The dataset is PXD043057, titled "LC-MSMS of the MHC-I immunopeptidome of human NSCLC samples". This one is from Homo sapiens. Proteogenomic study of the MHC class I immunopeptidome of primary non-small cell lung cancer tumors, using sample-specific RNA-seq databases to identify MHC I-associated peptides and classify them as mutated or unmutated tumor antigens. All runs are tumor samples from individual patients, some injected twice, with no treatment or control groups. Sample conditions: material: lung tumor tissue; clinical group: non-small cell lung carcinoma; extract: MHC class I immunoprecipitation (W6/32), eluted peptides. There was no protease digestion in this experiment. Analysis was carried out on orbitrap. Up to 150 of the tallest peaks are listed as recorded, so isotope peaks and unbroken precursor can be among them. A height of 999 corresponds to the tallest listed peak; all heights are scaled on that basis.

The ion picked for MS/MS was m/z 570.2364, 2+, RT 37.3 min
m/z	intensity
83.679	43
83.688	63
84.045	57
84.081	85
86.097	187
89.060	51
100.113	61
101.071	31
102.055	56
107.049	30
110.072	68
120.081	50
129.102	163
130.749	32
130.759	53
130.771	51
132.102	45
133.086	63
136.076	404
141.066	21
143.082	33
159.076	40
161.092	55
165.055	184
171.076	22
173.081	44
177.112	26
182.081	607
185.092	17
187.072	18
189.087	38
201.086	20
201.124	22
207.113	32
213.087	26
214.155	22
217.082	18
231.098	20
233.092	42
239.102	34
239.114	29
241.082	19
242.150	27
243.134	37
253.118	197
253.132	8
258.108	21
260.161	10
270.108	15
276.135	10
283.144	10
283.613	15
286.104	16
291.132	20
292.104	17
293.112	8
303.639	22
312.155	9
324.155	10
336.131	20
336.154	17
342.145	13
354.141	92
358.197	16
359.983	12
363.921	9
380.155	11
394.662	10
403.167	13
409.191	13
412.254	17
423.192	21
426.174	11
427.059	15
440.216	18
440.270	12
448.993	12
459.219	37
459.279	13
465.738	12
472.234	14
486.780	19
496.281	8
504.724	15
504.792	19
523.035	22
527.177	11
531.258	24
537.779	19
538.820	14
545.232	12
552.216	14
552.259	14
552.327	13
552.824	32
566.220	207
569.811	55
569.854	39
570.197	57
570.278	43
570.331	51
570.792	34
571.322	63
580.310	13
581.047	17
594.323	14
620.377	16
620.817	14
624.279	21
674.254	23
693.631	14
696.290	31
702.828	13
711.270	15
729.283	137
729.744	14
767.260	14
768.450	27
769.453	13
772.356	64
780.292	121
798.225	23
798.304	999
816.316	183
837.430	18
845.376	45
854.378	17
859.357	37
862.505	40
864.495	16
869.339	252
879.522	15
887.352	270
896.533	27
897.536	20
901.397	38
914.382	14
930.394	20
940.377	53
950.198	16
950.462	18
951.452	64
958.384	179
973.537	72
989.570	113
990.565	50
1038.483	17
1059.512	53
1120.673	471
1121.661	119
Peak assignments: {"182.081": "y1 +Y", "253.118": "y2 +A", "324.155": "y3 +A", "239.114": "b2 +HT", "354.141": "b3 +D", "566.220": "b5 +PD", "283.613": "b5++", "729.283": "b6 +Y", "816.316": "b7 +S", "887.352": "b8 +A", "958.384": "b9 +A", "336.131": "b3-H2O", "711.270": "b6-H2O", "798.304": "b7-H2O", "869.339": "b8-H2O", "940.377": "b9-H2O", "859.357": "a8", "930.394": "a9", "141.066": "internal SA-H2O", "143.082": "internal AA", "159.076": "internal SA", "185.092": "internal DP-CO", "189.087": "internal TD-CO", "213.087": "internal DP", "217.082": "internal TD", "110.072": "immonium H", "136.076": "immonium Y"}
Ranked matches:
1. HTDPDYSAAY [almost certain]
Share of listed intensity explained: 47% | Protein's organism: Homo sapiens | Neutral mass: 1138.458 Da | Residues the ladder does not order: H1-T2, P4-D5